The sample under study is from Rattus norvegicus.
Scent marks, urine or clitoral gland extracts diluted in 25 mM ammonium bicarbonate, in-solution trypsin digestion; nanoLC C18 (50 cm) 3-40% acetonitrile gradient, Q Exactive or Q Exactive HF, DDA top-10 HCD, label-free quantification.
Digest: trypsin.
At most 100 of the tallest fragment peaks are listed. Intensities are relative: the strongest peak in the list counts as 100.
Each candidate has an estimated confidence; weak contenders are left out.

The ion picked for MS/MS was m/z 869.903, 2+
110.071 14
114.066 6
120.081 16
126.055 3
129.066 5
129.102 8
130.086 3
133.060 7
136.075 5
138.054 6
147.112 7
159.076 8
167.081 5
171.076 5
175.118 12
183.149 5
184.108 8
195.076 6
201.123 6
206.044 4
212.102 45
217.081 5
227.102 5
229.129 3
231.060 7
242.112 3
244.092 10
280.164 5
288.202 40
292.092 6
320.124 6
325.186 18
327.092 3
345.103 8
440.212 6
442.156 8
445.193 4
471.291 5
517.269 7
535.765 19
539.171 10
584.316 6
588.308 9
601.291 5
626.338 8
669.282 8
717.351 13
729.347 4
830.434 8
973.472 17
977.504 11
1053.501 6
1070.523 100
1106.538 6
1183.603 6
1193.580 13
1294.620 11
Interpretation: DDNPNLPPFQRPEAE (prob. 0.99)
PTMs: none
Bond coverage: 9 of 14
Source protein: Albumin (Alb, P02770)
Position in protein: 131-145
Organism: Rattus norvegicus
Observed mass: 1737.791 Da
Peptide ends: one end was not made by the enzyme
Assigned peaks:
ion	m/z
Imm-F	120.081
b2	231.060
int. PNL	325.186
b3-H2O	327.092
b3	345.103
b4	442.156
y4	445.193
y9²⁺	535.765
b5-NH3	539.171
y5	601.291
int. PPFQR	626.338
b6	669.282
y6	729.347
y8	973.472
y9-NH3	1053.501
y9	1070.523
y10	1183.603
b11	1294.620